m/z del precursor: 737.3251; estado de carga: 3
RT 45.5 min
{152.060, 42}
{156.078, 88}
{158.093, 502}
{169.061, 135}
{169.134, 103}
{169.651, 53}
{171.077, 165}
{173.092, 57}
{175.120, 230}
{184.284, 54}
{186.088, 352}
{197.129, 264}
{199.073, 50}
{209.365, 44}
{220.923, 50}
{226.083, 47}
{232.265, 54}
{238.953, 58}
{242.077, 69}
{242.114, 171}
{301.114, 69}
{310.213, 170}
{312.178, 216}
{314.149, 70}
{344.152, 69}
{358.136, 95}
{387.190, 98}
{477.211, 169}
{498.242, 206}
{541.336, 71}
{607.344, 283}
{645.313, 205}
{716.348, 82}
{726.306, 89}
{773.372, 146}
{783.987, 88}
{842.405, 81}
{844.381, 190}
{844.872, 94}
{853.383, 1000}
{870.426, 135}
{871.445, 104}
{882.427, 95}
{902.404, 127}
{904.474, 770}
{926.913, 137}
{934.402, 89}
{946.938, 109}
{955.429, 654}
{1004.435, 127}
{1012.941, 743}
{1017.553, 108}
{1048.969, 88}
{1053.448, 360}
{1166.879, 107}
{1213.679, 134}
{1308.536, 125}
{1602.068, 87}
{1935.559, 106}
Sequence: NAN(+0.98)GFPYREEEEGAFGEHR
Reliability: firm, 99%
Mods: deamidation on N3
Monoisotopic mass: 2208.9461 Da
Precursor mass error: +3.3 ppm
Species: Mus musculus
Neutral mass: 2208.953 Da
Order not shown by the fragments: N1-A2, P6-E11, G16-E17
Annotated peaks:
{152.060, 42} = n/a
{156.078, 88} = n/a
{158.093, 502} = a(2)
{169.061, 135} = b(2)-NH3
{169.134, 103} = n/a
{169.651, 53} = n/a
{171.077, 165} = n/a
{173.092, 57} = n/a
{175.120, 230} = y(1)
{184.284, 54} = n/a
{186.088, 352} = b(2)
{197.129, 264} = n/a
{199.073, 50} = n/a
{209.365, 44} = n/a
{220.923, 50} = n/a
{226.083, 47} = n/a
{232.265, 54} = n/a
{238.953, 58} = n/a
{242.077, 69} = n/a
{242.114, 171} = n/a
{301.114, 69} = b(3)
{310.213, 170} = n/a
{312.178, 216} = y(2)
{314.149, 70} = n/a
{344.152, 69} = n/a
{358.136, 95} = b(4)
{387.190, 98} = y(7)^2+
{477.211, 169} = n/a
{498.242, 206} = y(4)
{541.336, 71} = n/a
{607.344, 283} = n/a
{645.313, 205} = y(5)
{716.348, 82} = y(6)
{726.306, 89} = n/a
{773.372, 146} = y(7)
{783.987, 88} = n/a
{842.405, 81} = n/a
{844.381, 190} = y(14)-H2O^2+
{844.872, 94} = y(14)-NH3^2+
{853.383, 1000} = y(14)^2+
{870.426, 135} = n/a
{871.445, 104} = n/a
{882.427, 95} = n/a
{902.404, 127} = y(8)
{904.474, 770} = n/a
{926.913, 137} = y(15)^2+
{934.402, 89} = n/a
{946.938, 109} = n/a
{955.429, 654} = y(16)^2+
{1004.435, 127} = y(17)-NH3^2+
{1012.941, 743} = y(17)^2+
{1017.553, 108} = n/a
{1048.969, 88} = n/a
{1053.448, 360} = n/a
{1166.879, 107} = n/a
{1213.679, 134} = n/a
{1308.536, 125} = n/a
{1602.068, 87} = n/a
{1935.559, 106} = n/a

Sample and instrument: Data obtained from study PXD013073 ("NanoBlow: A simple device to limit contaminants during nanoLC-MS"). The sample under study is from Mus musculus. Conditions of this sample: material: brain tryptic digest; dose: 100 ng peptide injected. Proteolytic enzyme: trypsin. These are HCD spectra acquired on Q Exactive.